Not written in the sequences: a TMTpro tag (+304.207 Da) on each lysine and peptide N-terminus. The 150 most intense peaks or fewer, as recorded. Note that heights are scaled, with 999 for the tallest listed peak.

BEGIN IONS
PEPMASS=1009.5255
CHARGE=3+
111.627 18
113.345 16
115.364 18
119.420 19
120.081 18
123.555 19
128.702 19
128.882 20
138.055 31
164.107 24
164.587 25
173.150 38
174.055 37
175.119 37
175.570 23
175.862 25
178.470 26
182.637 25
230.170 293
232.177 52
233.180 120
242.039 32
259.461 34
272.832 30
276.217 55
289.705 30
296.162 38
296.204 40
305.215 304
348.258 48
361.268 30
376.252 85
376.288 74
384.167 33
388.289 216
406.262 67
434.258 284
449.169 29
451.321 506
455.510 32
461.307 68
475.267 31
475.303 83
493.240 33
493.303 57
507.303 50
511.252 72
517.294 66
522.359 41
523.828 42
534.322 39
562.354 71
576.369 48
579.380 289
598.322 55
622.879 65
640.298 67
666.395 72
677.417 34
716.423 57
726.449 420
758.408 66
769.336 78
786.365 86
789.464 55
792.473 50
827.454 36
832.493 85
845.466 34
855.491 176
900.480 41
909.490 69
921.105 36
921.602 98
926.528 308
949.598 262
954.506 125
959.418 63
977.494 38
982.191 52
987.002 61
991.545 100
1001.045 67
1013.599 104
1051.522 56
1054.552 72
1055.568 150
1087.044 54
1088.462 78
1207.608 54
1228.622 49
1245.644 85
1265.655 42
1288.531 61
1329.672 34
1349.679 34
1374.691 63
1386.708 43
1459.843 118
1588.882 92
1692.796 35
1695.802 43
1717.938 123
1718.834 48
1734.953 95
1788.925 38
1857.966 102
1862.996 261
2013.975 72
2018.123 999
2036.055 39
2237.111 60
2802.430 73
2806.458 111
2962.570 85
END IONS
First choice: EM(+15.99)KPPTSQEEW(+3.99)EAEFQK - very likely, 90%
Chemical formula: C115[13C]21H211N25[15N]6O43S
Calculated monoisotopic mass: 3025.5524 Da
Explained intensity: 40%
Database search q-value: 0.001
Observed mass: 3025.555 Da
Assignments: F immonium (120.08) | PPT internal (296.16) | tag ion (305.22) | a1+ (406.26) | b1+ (434.26) | EEW(+3.99) internal (449.17) | y1+ (451.32) | b3++ (507.30) | PPTSQ internal (511.25) | b2-CH4SO+ (517.29) | y2-NH3+ (562.35) | y2+ (579.38) | PPTSQE internal (640.30) | y3+ (726.45) | y4+ (855.49) | y5+ (926.53) | b3-CH4SO+ (949.60) | b11-H2O++ (977.49) | b3+ (1013.60) | y6+ (1055.57) | y7-NH3+ (1228.62) | y7+ (1245.64) | y8+ (1374.69) | b8-CH4SO+ (1459.84) | b9-CH4SO+ (1588.88) | b10-CH4SO+ (1717.94) | y11+ (1718.83) | y14+ (2013.98)

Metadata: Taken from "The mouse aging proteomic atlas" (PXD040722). organism=Mus musculus. Sample conditions: strain: C57BL/6J; genotype: wild type; mixed in run: ages 6, 15, 24 and 30 months. Cleaved with trypsin. What were the spectra measured on? Orbitrap Fusion Lumos.